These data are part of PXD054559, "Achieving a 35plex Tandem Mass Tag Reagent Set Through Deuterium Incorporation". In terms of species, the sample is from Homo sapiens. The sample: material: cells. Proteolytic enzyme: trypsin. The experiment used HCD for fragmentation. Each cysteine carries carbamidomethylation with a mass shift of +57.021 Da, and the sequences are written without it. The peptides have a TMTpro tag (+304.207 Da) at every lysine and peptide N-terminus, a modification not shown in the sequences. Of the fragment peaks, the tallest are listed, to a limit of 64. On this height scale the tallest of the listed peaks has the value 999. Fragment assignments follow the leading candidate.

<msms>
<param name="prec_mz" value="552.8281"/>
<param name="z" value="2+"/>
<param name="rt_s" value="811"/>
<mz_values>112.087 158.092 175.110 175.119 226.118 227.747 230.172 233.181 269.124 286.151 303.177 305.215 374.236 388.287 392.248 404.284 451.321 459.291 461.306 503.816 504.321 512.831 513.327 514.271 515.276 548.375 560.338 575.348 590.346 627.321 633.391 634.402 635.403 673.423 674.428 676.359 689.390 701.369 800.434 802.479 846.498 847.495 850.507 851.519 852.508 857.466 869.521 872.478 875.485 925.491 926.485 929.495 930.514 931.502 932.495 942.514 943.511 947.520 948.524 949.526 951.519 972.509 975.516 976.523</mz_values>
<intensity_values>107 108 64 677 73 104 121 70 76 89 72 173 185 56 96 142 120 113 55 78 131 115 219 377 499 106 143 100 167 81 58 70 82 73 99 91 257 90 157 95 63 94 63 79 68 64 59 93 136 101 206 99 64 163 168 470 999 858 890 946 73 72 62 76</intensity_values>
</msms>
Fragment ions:
y1 +R 175.119
y2 +Q 303.177
y6 701.369
b1 +V 404.284
b2 +G 461.306
b3 +N 575.348
b4 +N 689.390
b5 +L 802.479
y1-NH3 158.092
y2-NH3 286.151
y5-NH3 627.321
immonium R-NH3 112.087
cleaved tag 305.215
Peptide matches:
1) VGNNLQR	0.99
PTMs: only the fixed ones | Mass error: +4.0 ppm | Bond coverage: 6 of 6 | Precursor neutral mass: 1103.642 Da | Order not shown by the fragments: none